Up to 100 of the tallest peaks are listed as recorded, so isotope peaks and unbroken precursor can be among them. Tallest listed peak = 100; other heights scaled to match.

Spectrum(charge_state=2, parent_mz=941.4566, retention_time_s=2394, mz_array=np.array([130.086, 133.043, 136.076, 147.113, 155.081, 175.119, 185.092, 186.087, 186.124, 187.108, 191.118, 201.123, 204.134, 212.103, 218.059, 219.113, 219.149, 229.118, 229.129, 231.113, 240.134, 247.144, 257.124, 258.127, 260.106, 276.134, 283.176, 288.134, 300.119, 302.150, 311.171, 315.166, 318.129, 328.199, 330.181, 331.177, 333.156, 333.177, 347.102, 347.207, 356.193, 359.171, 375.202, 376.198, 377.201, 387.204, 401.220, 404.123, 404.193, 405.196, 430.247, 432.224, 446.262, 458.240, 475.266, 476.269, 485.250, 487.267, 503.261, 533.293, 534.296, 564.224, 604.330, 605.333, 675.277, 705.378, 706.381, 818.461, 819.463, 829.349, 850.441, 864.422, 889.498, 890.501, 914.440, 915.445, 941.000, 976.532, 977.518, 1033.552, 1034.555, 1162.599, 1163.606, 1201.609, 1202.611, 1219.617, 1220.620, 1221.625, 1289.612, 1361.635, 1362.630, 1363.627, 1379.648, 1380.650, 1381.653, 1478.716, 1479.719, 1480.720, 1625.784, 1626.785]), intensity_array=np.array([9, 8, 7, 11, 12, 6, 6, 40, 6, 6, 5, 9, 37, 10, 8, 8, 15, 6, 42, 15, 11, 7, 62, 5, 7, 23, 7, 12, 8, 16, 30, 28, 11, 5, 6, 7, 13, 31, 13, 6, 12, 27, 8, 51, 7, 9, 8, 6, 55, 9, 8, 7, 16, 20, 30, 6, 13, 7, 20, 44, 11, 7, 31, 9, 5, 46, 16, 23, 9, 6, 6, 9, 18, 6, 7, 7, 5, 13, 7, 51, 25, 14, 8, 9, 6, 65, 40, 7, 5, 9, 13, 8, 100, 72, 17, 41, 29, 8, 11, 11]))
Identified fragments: 147.113 [y1 +K] | 204.134 [y2 +G] | 333.177 [y3 +E] | 446.262 [y4 +I] | 533.293 [y5 +S] | 604.330 [y6 +A] | 705.378 [y7 +T] | 818.461 [y8 +L] | 889.498 [y9 +A] | 976.532 [y10 +S] | 1033.552 [y11 +G] | 1162.599 [y12 +E] | 1219.617 [y13 +G] | 1379.648 [y14 +C[Carbamidomethyl]] | 1478.716 [y15 +V] | 1625.784 [y16 +F] | 186.087 [b3 +GAG] | 257.124 [b4 +A] | 404.193 [b5 +F] | 503.261 [b6 +V] | 130.086 [y1-NH3] | 186.124 [y2-H2O] | 187.108 [y2-NH3] | 315.166 [y3-H2O] | 1201.609 [y13-H2O] | 1361.635 [y14-H2O] | 1362.630 [y14-NH3] | 485.250 [b6-H2O] | 229.129 [a4] | 376.198 [a5] | 475.266 [a6] | 191.118 [int AF-CO] | 201.123 [int SI] | 218.059 [int C[Carbamidomethyl]G] | 219.113 [int AF] | 219.149 [int FV-CO] | 247.144 [int FV] | 260.106 [int VC[Carbamidomethyl]] | 276.134 [int GAF] | 347.102 [int C[Carbamidomethyl]GE] | 375.202 [int GAFV] | 404.123 [int C[Carbamidomethyl]GEG] | 133.043 [immonium C(cam)] | 258.127 [b4 13C] | 377.201 [a5 13C] | 405.196 [b5 13C] | 476.269 [a6 13C] | 534.296 [y5 13C] | 605.333 [y6 13C] | 706.381 [y7 13C] | 819.463 [y8 13C] | 890.501 [y9 13C] | 1034.555 [y11 13C] | 1163.606 [y12 13C] | 1202.611 [y13-H2O 13C] | 1220.620 [y13 13C] | 1221.625 [y13 13C2] | 1363.627 [y14-NH3 13C] | 1380.650 [y14 13C] | 1381.653 [y14 13C2] | 1479.719 [y15 13C] | 1480.720 [y15 13C2] | 1626.785 [y16 13C]
Peptide matches:
#1 GAGAFVC[Carbamidomethyl]GEGSALTASIEGK [very high, 99%]
PTMs: carbamidomethylation on C7 | Molecular formula: C79H128N22O29S | Calculated monoisotopic mass: 1880.8938 Da | Precursor mass error: +2.6 ppm | Share of listed intensity explained: 79% | Bond coverage: 17 of 19 | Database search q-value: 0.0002 | Source protein: NADH dehydrogenase (Quinone) (Cthe_0429, A3DCI8) | Order not shown by the fragments: G1-G3

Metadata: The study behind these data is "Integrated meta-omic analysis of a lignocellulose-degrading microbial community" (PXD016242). Experimental condition: organism: SEM1b microbial consortium (Ruminiclostridium thermocellum, Coprothermobacter proteolyticus, Methanothermobacter thermautotrophicus and others); material: cells from culture; medium: spruce cellulose medium; time: 23 h. The sample was digested using trypsin. How were the spectra acquired? On Q Exactive, using HCD.